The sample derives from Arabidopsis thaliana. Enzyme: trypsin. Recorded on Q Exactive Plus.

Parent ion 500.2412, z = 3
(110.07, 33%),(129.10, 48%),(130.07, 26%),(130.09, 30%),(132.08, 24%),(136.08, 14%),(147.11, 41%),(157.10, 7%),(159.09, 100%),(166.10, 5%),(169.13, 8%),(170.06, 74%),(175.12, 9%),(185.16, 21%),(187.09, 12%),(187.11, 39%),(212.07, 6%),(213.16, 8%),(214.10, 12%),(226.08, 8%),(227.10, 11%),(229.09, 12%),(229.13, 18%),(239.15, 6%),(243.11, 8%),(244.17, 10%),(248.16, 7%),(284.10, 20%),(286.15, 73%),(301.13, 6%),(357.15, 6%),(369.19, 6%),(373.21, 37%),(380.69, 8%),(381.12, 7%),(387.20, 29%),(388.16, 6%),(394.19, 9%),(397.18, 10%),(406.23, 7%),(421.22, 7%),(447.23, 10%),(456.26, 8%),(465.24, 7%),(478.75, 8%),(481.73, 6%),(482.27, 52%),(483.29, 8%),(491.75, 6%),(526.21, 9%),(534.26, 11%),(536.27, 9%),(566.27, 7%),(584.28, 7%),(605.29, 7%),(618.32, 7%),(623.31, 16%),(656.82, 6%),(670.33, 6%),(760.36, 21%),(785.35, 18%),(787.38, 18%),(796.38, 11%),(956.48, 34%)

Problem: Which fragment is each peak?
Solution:
ion	m/z
y1	147.11
y3	373.21
y3(2+)	187.11
y4	536.27
y5	623.31
y6	760.36
y6(2+)	380.69
y8	956.48
y8(2+)	478.75
y11(2+)	656.82
b2	301.13
y1-H2O	129.10
y1-NH3	130.09
y5-H2O	605.29
y7-H2O(2+)	421.22
y9-NH3(2+)	534.26
b2-NH3	284.10
b4-NH3	526.21
int PE	227.10
int NN	229.09
int NQ	243.11
int NNQ	357.15
int HSY	388.16
int PVHSY	584.28
H immonium	110.07
Y immonium	136.08
W immonium	159.09

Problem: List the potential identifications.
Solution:
1) WNNQPVHSYPEK: near certain

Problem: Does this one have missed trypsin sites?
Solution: None were missed.

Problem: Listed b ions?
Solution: b2.